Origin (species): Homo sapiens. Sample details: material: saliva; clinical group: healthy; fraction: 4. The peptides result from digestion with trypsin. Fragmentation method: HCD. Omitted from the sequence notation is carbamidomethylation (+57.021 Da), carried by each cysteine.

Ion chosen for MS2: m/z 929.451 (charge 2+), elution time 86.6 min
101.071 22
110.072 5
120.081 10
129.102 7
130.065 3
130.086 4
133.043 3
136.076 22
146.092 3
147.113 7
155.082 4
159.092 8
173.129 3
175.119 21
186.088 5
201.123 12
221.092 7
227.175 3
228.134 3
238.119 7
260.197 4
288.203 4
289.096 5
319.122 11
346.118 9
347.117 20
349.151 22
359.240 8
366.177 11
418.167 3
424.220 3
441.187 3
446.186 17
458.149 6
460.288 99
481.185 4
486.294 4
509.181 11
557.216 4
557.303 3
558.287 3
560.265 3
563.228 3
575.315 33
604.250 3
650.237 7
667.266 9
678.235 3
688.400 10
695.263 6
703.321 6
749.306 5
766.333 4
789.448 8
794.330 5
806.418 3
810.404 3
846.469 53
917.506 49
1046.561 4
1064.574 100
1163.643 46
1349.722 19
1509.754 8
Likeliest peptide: YGQCWVFAGTLN[+0.9840]TALR
Probability correct: 0.99
Modifications: deamidation on N12 | Chemical formula: C84H124N22O24S | Backbone bonds with an ion: 14 of 15 | Observed mass: 1856.887 Da | Order not shown by the fragments: Y1-G2
Interpreted peaks: imm Q = 101.071; imm F = 120.081; imm C(cam) = 133.043; imm Y = 136.076; imm W = 159.092; y1 = 175.119; internal GQ = 186.088; b2 = 221.092; y2 = 288.203; internal QC = 289.096; internal CW-CO = 319.122; internal GQC = 346.118; internal CW = 347.117; b3 = 349.151; y3 = 359.240; internal CWV = 446.186; y4 = 460.288; a4 = 481.185; b4 = 509.181; y5-H2O = 557.303; y5-NH3 = 558.287; y5 = 575.315; a5 = 667.266; b5-NH3 = 678.235; y6 = 688.400; b5 = 695.263; a6 = 766.333; y7 = 789.448; b6 = 794.330; y14-H2O^2 = 810.404; y8 = 846.469; y9 = 917.506; y10-H2O = 1046.561; y10 = 1064.574; y11 = 1163.643; y12 = 1349.722; y13 = 1509.754